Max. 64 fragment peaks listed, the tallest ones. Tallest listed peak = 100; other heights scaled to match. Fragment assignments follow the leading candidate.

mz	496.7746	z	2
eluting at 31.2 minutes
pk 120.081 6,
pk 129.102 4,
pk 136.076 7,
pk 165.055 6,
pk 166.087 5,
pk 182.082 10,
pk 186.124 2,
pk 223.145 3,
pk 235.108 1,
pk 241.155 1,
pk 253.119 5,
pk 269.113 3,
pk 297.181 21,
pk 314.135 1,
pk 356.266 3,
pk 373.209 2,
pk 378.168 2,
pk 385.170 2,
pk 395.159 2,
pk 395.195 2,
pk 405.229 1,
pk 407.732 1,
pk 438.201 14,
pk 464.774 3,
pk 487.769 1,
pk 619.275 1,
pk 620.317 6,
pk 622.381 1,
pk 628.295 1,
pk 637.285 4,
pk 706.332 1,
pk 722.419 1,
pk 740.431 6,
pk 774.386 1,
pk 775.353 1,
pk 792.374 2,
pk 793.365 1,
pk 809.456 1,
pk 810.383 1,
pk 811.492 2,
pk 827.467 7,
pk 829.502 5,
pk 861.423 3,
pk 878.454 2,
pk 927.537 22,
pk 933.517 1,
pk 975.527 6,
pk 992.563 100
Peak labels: y1 166.09 | y2 253.12 | y6 637.29 | b3 356.27 | b7 740.43 | b8 827.47 | y2-H2O 235.11 | y6-H2O 619.28 | b7-H2O 722.42 | b8-H2O 809.46 | b8-H2O++ 405.23 | p-H2O++ 487.77 | immonium F 120.08
Peptide call: KKVPSEASF
Match probability: 90%
Modified residues: none
Molecular formula: C45H73N11O14
Theoretical neutral mass: 991.5338 Da
Precursor mass error: +0.8 ppm
Bonds covered: 3 of 8
Organism: Homo sapiens
Observed mass: 991.535 Da
Order taken from the database: K1-V3, P4-A7

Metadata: Material from Homo sapiens was analysed. Sample details: material: primary tumor tissue (colon); clinical group: colorectal adenocarcinoma; extract: HLA class I peptides (W6/32 immunoprecipitation). The analysis was done without digesting the sample with a protease. The instrument in this experiment was Orbitrap Ascend.